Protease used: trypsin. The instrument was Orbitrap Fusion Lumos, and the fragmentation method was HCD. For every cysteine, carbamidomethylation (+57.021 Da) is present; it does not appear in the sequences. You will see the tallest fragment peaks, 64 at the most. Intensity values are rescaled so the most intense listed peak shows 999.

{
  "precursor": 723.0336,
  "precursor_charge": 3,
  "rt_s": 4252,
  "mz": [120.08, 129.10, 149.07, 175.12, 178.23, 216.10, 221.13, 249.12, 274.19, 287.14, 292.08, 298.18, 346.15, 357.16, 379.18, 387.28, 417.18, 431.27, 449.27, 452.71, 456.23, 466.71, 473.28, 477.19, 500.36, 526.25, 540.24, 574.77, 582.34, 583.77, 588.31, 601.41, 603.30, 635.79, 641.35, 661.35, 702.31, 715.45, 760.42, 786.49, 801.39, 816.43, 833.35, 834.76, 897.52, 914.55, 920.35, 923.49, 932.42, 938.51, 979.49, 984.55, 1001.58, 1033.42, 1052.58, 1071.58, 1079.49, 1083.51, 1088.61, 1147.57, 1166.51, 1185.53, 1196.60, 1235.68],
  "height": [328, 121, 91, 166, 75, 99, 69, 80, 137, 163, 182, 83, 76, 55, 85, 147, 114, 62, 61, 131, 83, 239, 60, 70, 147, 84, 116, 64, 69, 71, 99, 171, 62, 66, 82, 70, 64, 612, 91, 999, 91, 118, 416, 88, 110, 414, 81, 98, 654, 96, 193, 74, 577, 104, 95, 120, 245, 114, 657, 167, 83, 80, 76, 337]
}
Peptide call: MCGKPAGMVFSSQANTLLVR (99%)
Elemental formula: C92H155N27O27S3 | Calculated monoisotopic mass: 2166.0748 Da | Matched intensity: 75% | Backbone bonds with an ion: 15 of 19 | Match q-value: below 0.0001
Annotation:
- 786.49: y7
- 1088.61: y10
- 932.42: b9
- 715.45: y6
- 1001.58: y9
- 833.35: b8
- 914.55: y8
- 1235.68: y11
- 120.08: immonium F
- 1079.49: b10
- 466.71: b9++
- 292.08: b2
- 601.41: y5
- 175.12: y1
- 287.14: int. SQA
- 500.36: y4
- 387.28: y3
- 274.19: y2
- 1071.58: y10-NH3
- 540.24: b10++
- 417.18: b8++
- 897.52: y8-NH3
- 216.10: int. SQ
- 938.51: y18++
- 456.23: int. PAGMV
- 1166.51: b11
- 346.15: int. CGK
- 984.55: y9-NH3
- 583.77: b11++
- 477.19: b4
- 702.31: b7
- 574.77: b11-H2O++
- 603.30: int. PAGMVF
- 449.27: y8-NH3++
- 357.16: int. PAGM